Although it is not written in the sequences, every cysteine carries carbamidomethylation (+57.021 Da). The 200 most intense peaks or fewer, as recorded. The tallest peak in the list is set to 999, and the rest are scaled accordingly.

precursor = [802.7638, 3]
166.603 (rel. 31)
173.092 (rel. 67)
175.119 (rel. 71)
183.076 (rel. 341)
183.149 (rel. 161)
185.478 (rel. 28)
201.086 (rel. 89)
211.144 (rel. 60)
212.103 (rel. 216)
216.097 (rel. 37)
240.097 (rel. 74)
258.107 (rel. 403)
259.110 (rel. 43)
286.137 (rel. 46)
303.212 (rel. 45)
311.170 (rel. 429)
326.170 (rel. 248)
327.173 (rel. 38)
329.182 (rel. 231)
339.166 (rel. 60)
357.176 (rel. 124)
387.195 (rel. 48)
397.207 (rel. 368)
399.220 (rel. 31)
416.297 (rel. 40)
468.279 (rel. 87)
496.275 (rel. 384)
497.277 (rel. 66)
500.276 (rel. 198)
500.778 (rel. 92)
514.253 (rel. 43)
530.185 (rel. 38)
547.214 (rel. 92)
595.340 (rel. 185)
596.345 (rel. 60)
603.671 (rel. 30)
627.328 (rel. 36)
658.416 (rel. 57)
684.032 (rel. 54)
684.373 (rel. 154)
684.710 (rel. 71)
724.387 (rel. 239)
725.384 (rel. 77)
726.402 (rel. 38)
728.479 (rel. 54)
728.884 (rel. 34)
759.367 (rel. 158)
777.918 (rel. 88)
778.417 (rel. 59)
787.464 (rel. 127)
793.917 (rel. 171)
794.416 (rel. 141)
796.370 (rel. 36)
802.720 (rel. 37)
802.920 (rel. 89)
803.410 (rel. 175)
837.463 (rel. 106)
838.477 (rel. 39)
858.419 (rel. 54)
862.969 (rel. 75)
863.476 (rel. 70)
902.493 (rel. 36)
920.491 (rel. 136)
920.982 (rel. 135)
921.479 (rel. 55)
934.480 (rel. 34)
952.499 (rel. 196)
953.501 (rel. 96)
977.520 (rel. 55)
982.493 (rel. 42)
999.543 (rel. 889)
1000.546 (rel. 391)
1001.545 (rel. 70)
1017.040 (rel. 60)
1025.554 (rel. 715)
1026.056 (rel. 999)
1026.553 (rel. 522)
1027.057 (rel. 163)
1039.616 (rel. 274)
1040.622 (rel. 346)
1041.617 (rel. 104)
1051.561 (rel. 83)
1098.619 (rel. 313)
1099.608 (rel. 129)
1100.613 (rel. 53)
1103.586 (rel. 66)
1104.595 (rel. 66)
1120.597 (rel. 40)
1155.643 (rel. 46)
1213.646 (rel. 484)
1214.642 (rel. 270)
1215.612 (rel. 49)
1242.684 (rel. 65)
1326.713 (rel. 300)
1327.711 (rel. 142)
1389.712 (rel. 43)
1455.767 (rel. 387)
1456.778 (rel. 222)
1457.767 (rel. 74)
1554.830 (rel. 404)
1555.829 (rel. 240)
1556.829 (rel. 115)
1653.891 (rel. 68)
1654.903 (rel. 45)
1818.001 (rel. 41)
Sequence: EAGVPIDAVVEIDVPDEEIIKR, firm, 99%
Mods: none; Chemical formula: C106H176N26O37; Precursor error: +0.2 ppm; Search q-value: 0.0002
Assigned peaks: a2 = 173.09; y1 = 175.12; b2-H2O = 183.08; int PI-CO = 183.15; b2 = 201.09; int PI = 211.14; b3-H2O = 240.10; b3 = 258.11; b3 M+1 = 259.11; int DAV = 286.14; y2 = 303.21; int PID = 326.17; int PID M+1 = 327.17; a4 = 329.18; b4-H2O = 339.17; b4 = 357.18; int PIDA = 397.21; int IDAV = 399.22; y3 = 416.30; int PIDAV = 496.28; int PIDAV M+1 = 497.28; y8++ = 500.28; y8++ M+1 = 500.78; int PIDAVV = 595.34; int PIDAVV M+1 = 596.35; y5 = 658.42; y13++ = 777.92; y13++ M+1 = 778.42; y6 = 787.46; y15++ = 862.97; y15++ M+1 = 863.48; y7 = 902.49; y16++ = 920.49; y8 = 999.54; y8 M+1 = 1000.55; y8 M+2 = 1001.55; y18-NH3++ = 1017.04; y18++ = 1025.55; y18++ M+1 = 1026.06; y18++ M+2 = 1026.55; y18++ M+3 = 1027.06; y9 = 1098.62; y20++ = 1103.59; y10 = 1213.65; y10 M+1 = 1214.64; y11 = 1326.71; y11 M+1 = 1327.71; b14-H2O = 1389.71; y12 = 1455.77; y12 M+1 = 1456.78; y13 = 1554.83; y13 M+1 = 1555.83; y13 M+2 = 1556.83; y14 = 1653.89; y14 M+1 = 1654.90

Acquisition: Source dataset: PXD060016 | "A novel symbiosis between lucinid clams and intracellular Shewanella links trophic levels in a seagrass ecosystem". The sample: organism: Loripes orbiculatus with symbionts (Candidatus Thiodiazotropha taylori, Shewanella sp.); material: gill tissue; setting: intertidal seagrass sediment. Protein cleavage by trypsin. Run on Q Exactive HF, fragmented with HCD.